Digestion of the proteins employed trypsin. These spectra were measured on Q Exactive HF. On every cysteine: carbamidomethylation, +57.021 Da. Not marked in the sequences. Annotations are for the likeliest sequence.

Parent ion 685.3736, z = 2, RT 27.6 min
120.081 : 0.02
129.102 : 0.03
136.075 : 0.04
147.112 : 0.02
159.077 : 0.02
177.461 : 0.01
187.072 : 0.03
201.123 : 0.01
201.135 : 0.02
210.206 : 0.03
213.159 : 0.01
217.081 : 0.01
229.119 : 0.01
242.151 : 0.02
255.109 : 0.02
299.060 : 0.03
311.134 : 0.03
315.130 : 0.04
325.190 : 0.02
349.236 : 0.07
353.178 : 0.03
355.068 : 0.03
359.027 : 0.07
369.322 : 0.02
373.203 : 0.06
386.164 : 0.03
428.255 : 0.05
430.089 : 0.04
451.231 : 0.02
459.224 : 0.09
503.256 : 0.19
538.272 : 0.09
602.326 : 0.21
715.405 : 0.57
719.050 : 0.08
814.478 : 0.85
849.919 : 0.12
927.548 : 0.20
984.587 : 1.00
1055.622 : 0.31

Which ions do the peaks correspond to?
159.077 -> a2; 187.072 -> b2; 213.159 -> internal LV; 242.151 -> internal AGL; 315.130 -> b3; 386.164 -> b4; 503.256 -> y5; 602.326 -> y6; 715.405 -> y7; 814.478 -> y8; 927.548 -> y9; 984.587 -> y10; 1055.622 -> y11

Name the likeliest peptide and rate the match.
GEQAGLVLVGSPSR
Match confidence: firm

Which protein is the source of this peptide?
Uncharacterized protein (CHLRE_12g558600v5, A0A2K3D5P3), residues 361 to 374.

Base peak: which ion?
The ion y10 gives the peak at m/z 984.587; it corresponds to the last 10 residues (GLVLVGSPSR), charge 1+.